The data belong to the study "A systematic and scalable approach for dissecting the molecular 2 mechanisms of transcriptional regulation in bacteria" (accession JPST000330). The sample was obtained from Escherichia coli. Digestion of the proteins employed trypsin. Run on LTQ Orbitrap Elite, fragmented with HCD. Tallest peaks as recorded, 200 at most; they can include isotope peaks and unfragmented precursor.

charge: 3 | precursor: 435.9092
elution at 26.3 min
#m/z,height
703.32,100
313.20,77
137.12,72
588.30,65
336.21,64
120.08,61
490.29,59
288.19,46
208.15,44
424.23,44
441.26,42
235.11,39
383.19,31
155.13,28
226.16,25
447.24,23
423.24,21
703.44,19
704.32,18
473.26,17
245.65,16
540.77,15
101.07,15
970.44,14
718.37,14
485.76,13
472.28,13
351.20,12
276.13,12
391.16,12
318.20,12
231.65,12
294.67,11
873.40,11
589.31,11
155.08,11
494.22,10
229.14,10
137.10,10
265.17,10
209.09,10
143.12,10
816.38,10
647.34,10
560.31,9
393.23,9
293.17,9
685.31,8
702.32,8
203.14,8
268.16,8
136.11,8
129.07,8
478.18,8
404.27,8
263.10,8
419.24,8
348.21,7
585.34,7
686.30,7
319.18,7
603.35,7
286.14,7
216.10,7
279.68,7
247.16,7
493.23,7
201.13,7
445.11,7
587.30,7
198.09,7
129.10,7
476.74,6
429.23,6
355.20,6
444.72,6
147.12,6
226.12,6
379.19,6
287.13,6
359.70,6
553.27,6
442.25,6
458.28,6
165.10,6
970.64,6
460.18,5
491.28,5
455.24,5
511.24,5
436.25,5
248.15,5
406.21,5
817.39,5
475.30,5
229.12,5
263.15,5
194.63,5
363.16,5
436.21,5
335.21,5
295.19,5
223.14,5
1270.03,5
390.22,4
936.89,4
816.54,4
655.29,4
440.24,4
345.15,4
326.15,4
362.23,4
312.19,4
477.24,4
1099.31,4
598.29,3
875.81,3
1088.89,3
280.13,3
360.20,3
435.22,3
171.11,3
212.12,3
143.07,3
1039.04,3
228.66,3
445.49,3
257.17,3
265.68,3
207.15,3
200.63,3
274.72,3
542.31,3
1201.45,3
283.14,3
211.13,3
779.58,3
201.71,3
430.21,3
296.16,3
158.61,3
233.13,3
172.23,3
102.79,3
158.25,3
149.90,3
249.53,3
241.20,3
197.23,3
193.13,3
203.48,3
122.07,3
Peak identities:
101.07,Q immonium
120.08,F immonium
137.12,y1-H2O
143.12,GL-CO internal
155.08,PG internal
155.13,y1
171.11,GL internal
198.09,QS-H2O internal
201.13,LD-CO internal
208.15,b2
216.10,QS internal
226.12,QP internal
226.16,y2
229.12,LD internal
235.11,DF-CO internal
245.65,b5^2+
263.10,DF internal
265.17,K(+8.01)Q internal
268.16,PGL internal
276.13,FQ internal
283.14,QPG internal
286.14,GLD internal
287.13,QSA internal
294.67,y5^2+
295.19,y3-H2O
313.20,y3
318.20,b3-H2O
319.18,b3-NH3
336.21,b3
345.15,FQS-H2O internal
359.70,b7^2+
360.20,b7^2+ isotope
362.23,K(+8.01)QP internal
363.16,FQS internal
383.19,PGLD internal
391.16,DFQ internal
423.24,y4-H2O
424.23,y4-NH3
441.26,y4
442.25,y4 isotope
472.28,b5-H2O
473.26,b5-NH3
485.76,y9^2+
490.29,b5
First choice: AK(+8.01)QPGLDFQSAK(+8.01)
Estimated confidence: very strong
Share of listed intensity explained: 50%; Backbone bonds with an ion: 8 of 11; From protein: Protein translocase subunit SecY (secY, P0AGA4); Organism: Escherichia coli; Neutral mass: 1304.706 Da; Residues whose order the peaks leave open: A1-K2, P4-G5, L6-D7